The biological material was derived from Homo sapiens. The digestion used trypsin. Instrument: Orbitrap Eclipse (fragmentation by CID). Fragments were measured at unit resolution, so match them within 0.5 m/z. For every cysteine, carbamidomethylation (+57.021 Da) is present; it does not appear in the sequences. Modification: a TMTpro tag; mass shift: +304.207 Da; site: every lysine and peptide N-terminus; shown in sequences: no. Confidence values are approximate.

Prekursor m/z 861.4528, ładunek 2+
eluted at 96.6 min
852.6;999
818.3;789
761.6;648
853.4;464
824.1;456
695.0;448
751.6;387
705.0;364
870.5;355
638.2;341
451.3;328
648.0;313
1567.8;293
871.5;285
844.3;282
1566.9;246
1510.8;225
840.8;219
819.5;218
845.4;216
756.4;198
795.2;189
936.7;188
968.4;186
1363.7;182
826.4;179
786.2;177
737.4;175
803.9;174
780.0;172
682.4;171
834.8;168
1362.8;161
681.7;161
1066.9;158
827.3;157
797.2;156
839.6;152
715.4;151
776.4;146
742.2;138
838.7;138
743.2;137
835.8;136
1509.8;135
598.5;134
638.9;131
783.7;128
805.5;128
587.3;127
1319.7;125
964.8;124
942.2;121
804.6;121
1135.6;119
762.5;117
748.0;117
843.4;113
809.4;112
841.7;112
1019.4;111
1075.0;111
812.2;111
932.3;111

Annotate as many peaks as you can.
587.3 → y5
737.4 → b3
756.4 → y7-NH3
870.5 → y8
968.4 → y9-NH3
1135.6 → b7
1362.8 → b9
1509.8 → b10
1566.9 → b11
1567.8 → b11 13C

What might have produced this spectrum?
1) VFWDPSVNLFGH	high

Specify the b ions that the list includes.
b3, b7, b9, b10 and b11.

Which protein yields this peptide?
Lysine-specific histone demethylase 1A (KDM1A, O60341), residues 669 to 680.